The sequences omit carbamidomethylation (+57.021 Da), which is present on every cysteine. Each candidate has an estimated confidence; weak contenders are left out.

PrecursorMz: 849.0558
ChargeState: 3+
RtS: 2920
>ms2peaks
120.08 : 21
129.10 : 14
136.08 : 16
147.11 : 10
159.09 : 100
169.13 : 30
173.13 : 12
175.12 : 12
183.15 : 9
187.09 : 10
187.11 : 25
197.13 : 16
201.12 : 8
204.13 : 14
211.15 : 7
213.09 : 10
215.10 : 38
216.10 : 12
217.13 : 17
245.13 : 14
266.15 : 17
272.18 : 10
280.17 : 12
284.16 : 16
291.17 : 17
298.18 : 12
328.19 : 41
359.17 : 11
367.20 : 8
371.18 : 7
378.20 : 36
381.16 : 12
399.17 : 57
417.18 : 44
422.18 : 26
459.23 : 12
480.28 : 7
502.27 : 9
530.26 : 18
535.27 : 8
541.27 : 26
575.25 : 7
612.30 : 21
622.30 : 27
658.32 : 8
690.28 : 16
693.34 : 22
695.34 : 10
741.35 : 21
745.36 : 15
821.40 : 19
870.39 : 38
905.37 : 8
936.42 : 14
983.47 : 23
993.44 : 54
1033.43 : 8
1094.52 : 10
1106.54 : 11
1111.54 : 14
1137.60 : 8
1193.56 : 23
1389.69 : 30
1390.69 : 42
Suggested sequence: ETWIPFNSEDSQQLEEAYSSGK 99%
Mods: none; Monoisotopic mass: 2544.1292 Da; Error: +6.4 ppm; Explained intensity: 51%; Cleavages seen: 12 of 21; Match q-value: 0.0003; Protein's organism: Homo sapiens; Stretches of unproven order: E1-W3, P5-Q12
Interpreted peaks: 120.08 (F immonium) | 129.10 (y(1)-H2O+) | 136.08 (Y immonium) | 147.11 (y(1)+) | 159.09 (W immonium) | 183.15 (internal IP-CO) | 187.11 (y(2)-NH3+) | 204.13 (y(2)+) | 211.15 (internal IP) | 213.09 (b(2)-H2O+) | 216.10 (internal SQ) | 217.13 (internal PF-CO) | 245.13 (internal PF) | 291.17 (y(3)+) | 359.17 (internal PFN) | 371.18 (y(7)++) | 378.20 (y(4)+) | 399.17 (b(3)-H2O+) | 417.18 (b(3)+) | 502.27 (a(4)+) | 530.26 (b(4)+) | 541.27 (y(5)+) | 575.25 (internal PFNSE) | 612.30 (y(6)+) | 690.28 (internal PFNSED) | 741.35 (y(7)+) | 870.39 (y(8)+) | 983.47 (y(9)+) | 1111.54 (y(10)+)

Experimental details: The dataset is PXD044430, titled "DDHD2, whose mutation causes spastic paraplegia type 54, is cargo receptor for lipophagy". Sample species: Homo sapiens. The sample: strain: 293T; material: cell lysate; genotype: FLAG-DDHD2 overexpression; treatment: oleic acid; extract: anti-FLAG immunoprecipitation. The proteins had been digested by trypsin. Mass spectrometer: Orbitrap Fusion Lumos. Fragmentation method: HCD.